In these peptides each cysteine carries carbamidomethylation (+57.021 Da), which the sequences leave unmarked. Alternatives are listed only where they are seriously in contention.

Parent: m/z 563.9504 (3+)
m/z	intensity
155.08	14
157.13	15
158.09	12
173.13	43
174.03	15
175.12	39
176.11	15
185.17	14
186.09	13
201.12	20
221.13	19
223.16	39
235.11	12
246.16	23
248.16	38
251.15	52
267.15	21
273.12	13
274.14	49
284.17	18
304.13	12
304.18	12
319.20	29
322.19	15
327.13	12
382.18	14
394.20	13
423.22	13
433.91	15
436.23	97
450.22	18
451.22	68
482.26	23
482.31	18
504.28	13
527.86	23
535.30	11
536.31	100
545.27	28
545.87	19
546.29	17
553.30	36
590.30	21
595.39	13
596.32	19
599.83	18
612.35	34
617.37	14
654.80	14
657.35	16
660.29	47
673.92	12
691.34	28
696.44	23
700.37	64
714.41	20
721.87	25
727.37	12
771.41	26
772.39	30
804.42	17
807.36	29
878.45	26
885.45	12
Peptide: HLANPGTNNAFAYATK (confidence 99%)
Calculated monoisotopic mass: 1688.8271 Da
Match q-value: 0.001
Protein: Chlorophyll a-b binding protein, chloroplastic (LhcII-4, Q93VE0)
Location: 237-252
Protein's organism: Chlamydomonas reinhardtii
Precursor neutral mass: 1688.829 Da
Peak labels: 436.23 [b4], 451.22 [b9-H2O²⁺], 700.37 [y6], 251.15 [b2], 223.16 [a2], 248.16 [y2], 553.30 [y5], 319.20 [y3], 771.41 [y7], 482.26 [y4], 590.30 [b6], 267.15 [b5²⁺], 322.19 [b3], 382.18 [internal FAY], 394.20 [b8-H2O²⁺], 304.18 [b3-H2O], 885.45 [y8]

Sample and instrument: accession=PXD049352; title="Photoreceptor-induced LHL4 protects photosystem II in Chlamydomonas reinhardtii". Sample source (organism): Chlamydomonas reinhardtii. The study examines how the LHC-like protein LHL4, induced by UV-B and blue light photoreceptor signalling in Chlamydomonas reinhardtii, protects photosystem II under light stress. Crosslinking mass spectrometry was applied to LHL4-containing blue native gel bands from thylakoids to map its interaction with monomeric photosystem II core complexes. The digestion used trypsin. Measurements were performed with Orbitrap Exploris 480 as the instrument.